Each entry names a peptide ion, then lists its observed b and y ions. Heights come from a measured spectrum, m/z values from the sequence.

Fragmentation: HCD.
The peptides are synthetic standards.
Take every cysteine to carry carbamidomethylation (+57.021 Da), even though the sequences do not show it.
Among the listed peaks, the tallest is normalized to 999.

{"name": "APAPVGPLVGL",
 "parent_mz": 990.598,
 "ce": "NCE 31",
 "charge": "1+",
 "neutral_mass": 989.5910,
 "ions": [[802.48, 350, "b9"], [751.47, 999, "y8"], [703.41, 549, "b8"], [555.35, 669, "y6"], [498.33, 709, "y5"], [493.28, 619, "b6"], [337.19, 280, "b4"], [288.19, 290, "y3"], [240.13, 529, "b3"], [169.10, 539, "b2"]]}

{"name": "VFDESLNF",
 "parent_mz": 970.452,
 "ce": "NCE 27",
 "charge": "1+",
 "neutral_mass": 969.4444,
 "ions": [[871.38, 20, "y7"], [805.37, 370, "b7"], [724.31, 50, "y6"], [691.33, 589, "b6"], [609.29, 70, "y5"], [578.25, 689, "b5"], [491.21, 639, "b4"], [480.25, 150, "y4"], [393.21, 190, "y3"], [362.17, 999, "b3"], [280.13, 629, "y2"], [247.14, 400, "b2"], [166.09, 30, "y1"]]}

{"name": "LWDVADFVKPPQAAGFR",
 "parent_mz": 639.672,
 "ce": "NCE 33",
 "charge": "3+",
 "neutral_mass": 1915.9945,
 "ions": [[1332.71, 10, "y12"], [1217.68, 20, "y11"], [1070.61, 60, "y10"], [971.54, 190, "y9"], [902.46, 40, "y16++"], [843.45, 999, "y8"], [809.42, 150, "y15++"], [751.91, 50, "y14++"], [746.39, 130, "y7"], [702.38, 90, "y13++"], [666.86, 40, "y12++"], [649.34, 20, "y6"], [609.34, 40, "y11++"], [535.81, 10, "y10++"], [521.28, 30, "y5"], [514.27, 10, "b4"], [486.27, 120, "y9++"], [450.25, 20, "y4"], [422.23, 240, "y8++"], [415.20, 240, "b3"], [379.21, 10, "y3"], [373.70, 40, "y7++"], [300.17, 180, "b2"], [175.12, 30, "y1"]]}

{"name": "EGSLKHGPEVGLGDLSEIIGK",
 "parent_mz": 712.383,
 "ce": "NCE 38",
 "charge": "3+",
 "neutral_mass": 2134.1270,
 "ions": [[1376.68, 40, "b14"], [1101.61, 100, "y11"], [1091.55, 60, "b11"], [1044.59, 40, "y10"], [1034.53, 40, "b10"], [935.46, 80, "b9"], [931.51, 270, "y9"], [874.49, 60, "y8"], [853.42, 20, "b17++"], [806.42, 60, "b8"], [788.90, 30, "b16++"], [759.46, 120, "y7"], [745.39, 50, "b15++"], [709.36, 120, "b7"], [688.84, 180, "b14++"], [665.37, 20, "y13++"], [652.34, 60, "b6"], [646.38, 280, "y6"], [631.33, 20, "b13++"], [602.82, 30, "b12++"], [559.34, 90, "y5"], [546.28, 80, "b11++"], [517.77, 20, "b10++"], [515.28, 40, "b5"], [468.23, 60, "b9++"], [437.75, 20, "y8++"], [430.30, 230, "y4"], [403.71, 50, "b8++"], [387.19, 50, "b4"], [317.22, 639, "y3"], [274.10, 150, "b3"], [258.14, 30, "b5++"], [204.13, 999, "y2"], [187.07, 140, "b2"], [147.11, 250, "y1"]]}

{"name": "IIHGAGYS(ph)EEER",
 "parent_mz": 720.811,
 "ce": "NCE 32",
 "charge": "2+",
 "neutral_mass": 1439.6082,
 "ions": [[1214.45, 90, "y10"], [1137.46, 20, "b10"], [1077.39, 350, "y9"], [1020.37, 90, "y8"], [949.33, 110, "y7"], [729.25, 20, "y5"], [712.38, 30, "b7"], [664.27, 120, "y11++"], [607.73, 999, "y10++"], [562.25, 140, "y4"], [549.31, 50, "b6"], [492.29, 130, "b5"], [433.20, 100, "y3"], [421.26, 160, "b4"], [364.23, 789, "b3"], [304.16, 300, "y2"], [227.18, 60, "b2"], [175.12, 170, "y1"]]}

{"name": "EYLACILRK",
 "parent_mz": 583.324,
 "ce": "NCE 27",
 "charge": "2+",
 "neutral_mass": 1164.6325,
 "ions": [[1036.60, 10, "y8"], [1019.53, 60, "b8"], [873.53, 500, "y7"], [760.45, 869, "y6"], [750.35, 20, "b6"], [689.41, 649, "y5"], [637.27, 30, "b5"], [529.38, 270, "y4"], [518.80, 360, "y8++"], [510.27, 30, "b8++"], [477.23, 70, "b4"], [437.27, 849, "y7++"], [416.30, 240, "y3"], [406.20, 300, "b3"], [380.73, 260, "y6++"], [345.21, 110, "y5++"], [303.21, 240, "y2"], [293.11, 999, "b2"], [147.11, 100, "y1"]]}

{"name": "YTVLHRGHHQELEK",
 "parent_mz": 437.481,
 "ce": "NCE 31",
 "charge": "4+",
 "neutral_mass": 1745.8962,
 "ions": [[977.48, 30, "y8"], [964.51, 20, "b8"], [783.40, 90, "y6"], [741.90, 50, "y12++"], [692.37, 999, "y11++"], [679.84, 90, "b11++"], [646.34, 180, "y5"], [635.82, 569, "y10++"], [615.32, 20, "b10++"], [567.29, 100, "y9++"], [551.29, 20, "b9++"], [528.62, 889, "y13+++"], [518.28, 100, "y4"], [494.94, 739, "y12+++"], [482.76, 30, "b8++"], [461.91, 470, "y11+++"], [453.56, 40, "b11+++"], [424.22, 190, "y10+++"], [392.20, 310, "y6++"], [389.24, 90, "y3"], [367.86, 20, "b9+++"], [276.16, 100, "y2"], [265.12, 130, "b2"], [147.11, 290, "y1"]]}

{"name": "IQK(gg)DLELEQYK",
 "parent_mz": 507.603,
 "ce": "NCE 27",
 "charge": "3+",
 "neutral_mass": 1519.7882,
 "ions": [[1037.52, 70, "y8"], [922.49, 110, "y7"], [841.44, 220, "b6"], [809.40, 420, "y6"], [712.40, 110, "b5"], [704.36, 190, "y10++"], [680.36, 999, "y5"], [640.33, 410, "y9++"], [599.31, 140, "b4"], [567.28, 659, "y4"], [542.29, 40, "b8++"], [484.29, 50, "b3"], [438.23, 160, "y3"], [421.22, 140, "b6++"], [356.70, 30, "b5++"], [340.68, 170, "y5++"], [310.18, 170, "y2"], [300.16, 50, "b4++"], [242.15, 240, "b2"], [147.11, 170, "y1"]]}

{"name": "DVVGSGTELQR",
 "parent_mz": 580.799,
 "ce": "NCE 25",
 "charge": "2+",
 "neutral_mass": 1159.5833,
 "ions": [[946.50, 380, "y9"], [847.43, 999, "y8"], [790.41, 220, "y7"], [703.37, 260, "y6"], [646.35, 60, "y5"], [545.30, 50, "y4"], [515.25, 10, "b6"], [473.75, 519, "y9++"], [458.22, 40, "b5"], [424.22, 20, "y8++"], [416.26, 40, "y3"], [395.71, 30, "y7++"], [371.19, 60, "b4"], [314.17, 180, "b3"], [303.18, 40, "y2"], [215.10, 599, "b2"], [175.12, 40, "y1"]]}